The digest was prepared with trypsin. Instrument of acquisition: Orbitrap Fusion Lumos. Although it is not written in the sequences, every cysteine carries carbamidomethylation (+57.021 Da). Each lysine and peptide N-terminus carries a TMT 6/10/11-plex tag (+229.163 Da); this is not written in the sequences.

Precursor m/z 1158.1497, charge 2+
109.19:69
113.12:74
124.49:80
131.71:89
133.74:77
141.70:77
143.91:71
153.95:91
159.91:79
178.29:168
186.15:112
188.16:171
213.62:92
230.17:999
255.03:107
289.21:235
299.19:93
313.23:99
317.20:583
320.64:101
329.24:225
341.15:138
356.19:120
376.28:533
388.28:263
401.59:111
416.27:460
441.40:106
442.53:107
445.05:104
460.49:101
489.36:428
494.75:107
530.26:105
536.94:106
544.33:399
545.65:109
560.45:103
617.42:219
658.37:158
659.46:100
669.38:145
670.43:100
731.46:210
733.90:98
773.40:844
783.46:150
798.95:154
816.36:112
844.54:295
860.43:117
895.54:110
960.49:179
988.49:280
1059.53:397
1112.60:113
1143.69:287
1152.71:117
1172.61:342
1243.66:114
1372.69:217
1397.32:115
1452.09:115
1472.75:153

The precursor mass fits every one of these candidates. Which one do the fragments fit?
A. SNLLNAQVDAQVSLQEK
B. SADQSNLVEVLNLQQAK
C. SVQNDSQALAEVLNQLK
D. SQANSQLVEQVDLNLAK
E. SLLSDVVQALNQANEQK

The answer is C. Count of matched b and y ions: 3 for A, 2 for B, 17 for C, 2 for D and 2 for E.

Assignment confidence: confident, 99%
Peak identities: 230.17 -> whole tag, 289.21 -> a1, 317.20 -> b1, 356.19 -> internal-LNQ, 376.28 -> y1, 388.28 -> a2, 416.27 -> b2, 489.36 -> y2, 544.33 -> b3, 617.42 -> y3, 658.37 -> b4, 731.46 -> y4, 773.40 -> b5, 844.54 -> y5, 860.43 -> b6, 960.49 -> a7, 988.49 -> b7, 1059.53 -> b8, 1143.69 -> y8, 1172.61 -> b9, 1243.66 -> b10, 1372.69 -> b11